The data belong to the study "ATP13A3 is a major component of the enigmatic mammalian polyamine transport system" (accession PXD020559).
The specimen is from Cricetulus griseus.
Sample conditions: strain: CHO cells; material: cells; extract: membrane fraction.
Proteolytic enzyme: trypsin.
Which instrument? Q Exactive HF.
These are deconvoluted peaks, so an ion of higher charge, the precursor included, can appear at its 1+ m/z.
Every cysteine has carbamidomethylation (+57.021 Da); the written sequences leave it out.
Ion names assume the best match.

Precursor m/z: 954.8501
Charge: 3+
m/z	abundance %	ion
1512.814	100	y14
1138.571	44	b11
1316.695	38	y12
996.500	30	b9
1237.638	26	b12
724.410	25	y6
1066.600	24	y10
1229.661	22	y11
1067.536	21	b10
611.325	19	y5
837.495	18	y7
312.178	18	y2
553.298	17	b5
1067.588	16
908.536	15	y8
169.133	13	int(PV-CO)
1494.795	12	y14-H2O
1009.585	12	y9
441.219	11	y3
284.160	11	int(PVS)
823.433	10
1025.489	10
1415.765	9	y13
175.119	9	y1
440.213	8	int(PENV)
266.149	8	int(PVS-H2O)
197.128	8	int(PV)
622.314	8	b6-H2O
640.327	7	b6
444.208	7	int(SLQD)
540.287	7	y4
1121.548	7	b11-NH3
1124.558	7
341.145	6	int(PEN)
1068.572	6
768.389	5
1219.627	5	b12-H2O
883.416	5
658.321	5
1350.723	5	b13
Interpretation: IPENVSLQDAAVLPVSYGTAILAVEHR (0.95)
PTMs: none
Elemental formula: C128H208N34O40
Monoisotopic mass: 2861.5287 Da
Error: -0.1 ppm
Explained intensity: 90%
Bonds covered: 20 of 26
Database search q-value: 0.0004
Residues the ladder does not order: I1-V5, L7-D9